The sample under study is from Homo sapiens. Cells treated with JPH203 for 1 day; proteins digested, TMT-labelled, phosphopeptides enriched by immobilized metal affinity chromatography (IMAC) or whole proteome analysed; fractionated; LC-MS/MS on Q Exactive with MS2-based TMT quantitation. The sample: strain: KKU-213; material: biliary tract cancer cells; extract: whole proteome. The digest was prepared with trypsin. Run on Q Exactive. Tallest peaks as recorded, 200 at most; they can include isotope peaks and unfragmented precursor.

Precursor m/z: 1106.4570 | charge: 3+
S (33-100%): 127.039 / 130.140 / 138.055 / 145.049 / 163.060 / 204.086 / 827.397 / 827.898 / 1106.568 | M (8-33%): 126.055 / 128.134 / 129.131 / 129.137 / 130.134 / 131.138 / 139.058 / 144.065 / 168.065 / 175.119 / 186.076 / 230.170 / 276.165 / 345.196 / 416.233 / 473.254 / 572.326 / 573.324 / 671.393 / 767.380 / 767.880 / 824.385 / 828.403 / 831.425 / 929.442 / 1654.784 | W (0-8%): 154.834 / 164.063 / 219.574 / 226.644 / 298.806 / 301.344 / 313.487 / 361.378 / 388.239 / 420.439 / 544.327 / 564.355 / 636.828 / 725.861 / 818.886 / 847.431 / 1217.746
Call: (tmt)-DAGVVC(cam)TN(HexNAc2Hex9)ETR via the M+2 peak
Confidence: fairly high
Chemical formula: C125[13C]4H216N19[15N]O77S | Monoisotopic mass: 3314.3426 Da | Protein: Galectin-3-binding protein (LGALS3BP, Q08380) | Organism: Homo sapiens | Residues whose order the peaks leave open: T7-E9
Annotated peaks:
128.134	reporter ion
129.131	reporter ion
129.137	reporter ion
130.134	reporter ion
130.140	reporter ion
131.138	reporter ion
138.055	HexNAc fragment oxonium
139.058	HexNAc fragment oxonium 13C
144.065	HexNAc fragment oxonium
168.065	HexNAc-2H2O oxonium
175.119	y1
186.076	HexNAc-H2O oxonium
204.086	HexNAc oxonium
230.170	whole tag
276.165	y2
345.196	b1
388.239	a2
416.233	b2
473.254	b3
544.327	a4
572.326	b4
573.324	b4 13C
671.393	b5
725.861	Y0²⁺
827.397	Y1²⁺
827.898	Y1²⁺ 13C
828.403	Y1²⁺ 13C2
831.425	b6